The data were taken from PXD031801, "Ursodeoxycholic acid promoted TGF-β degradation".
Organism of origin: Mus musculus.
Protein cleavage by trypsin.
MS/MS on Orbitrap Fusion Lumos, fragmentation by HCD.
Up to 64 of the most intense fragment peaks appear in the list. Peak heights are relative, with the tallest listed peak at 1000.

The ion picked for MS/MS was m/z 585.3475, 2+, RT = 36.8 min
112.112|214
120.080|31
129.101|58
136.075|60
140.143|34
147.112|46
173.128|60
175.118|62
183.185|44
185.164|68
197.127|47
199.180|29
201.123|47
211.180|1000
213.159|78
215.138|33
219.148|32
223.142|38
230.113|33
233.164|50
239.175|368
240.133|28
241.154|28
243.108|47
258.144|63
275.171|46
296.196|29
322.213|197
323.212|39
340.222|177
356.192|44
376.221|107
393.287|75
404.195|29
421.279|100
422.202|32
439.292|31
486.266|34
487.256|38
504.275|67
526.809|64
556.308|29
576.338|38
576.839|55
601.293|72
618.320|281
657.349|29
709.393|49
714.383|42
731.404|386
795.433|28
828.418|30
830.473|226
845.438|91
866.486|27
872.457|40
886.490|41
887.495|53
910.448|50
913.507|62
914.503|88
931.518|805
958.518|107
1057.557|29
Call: (+26.02)-VLTVINQTQK 70%
Measured neutral mass: 1168.680 Da
Peak identities:
y1: 147.112
y2: 275.171
y3: 376.221
y4: 504.275
y5: 618.320
y6: 731.404
y7: 830.473
y8: 931.518
b2: 239.175
b3: 340.222
b4: 439.292
y1-H2O: 129.101
y2-NH3: 258.144
y4-H2O: 486.266
y4-NH3: 487.256
y5-NH3: 601.293
y6-NH3: 714.383
y8-H2O: 913.507
y8-NH3: 914.503
b3-H2O: 322.213
b4-H2O: 421.279
a2: 211.180
p-H2O++: 576.338
p-NH3++: 576.839
int TV-CO: 173.128
int VI-CO: 185.164
int LT-H2O: 197.127
int TV: 201.123
int VI: 213.159
int LT: 215.138
int QT: 230.113
int NQ: 243.108
int INQ: 356.192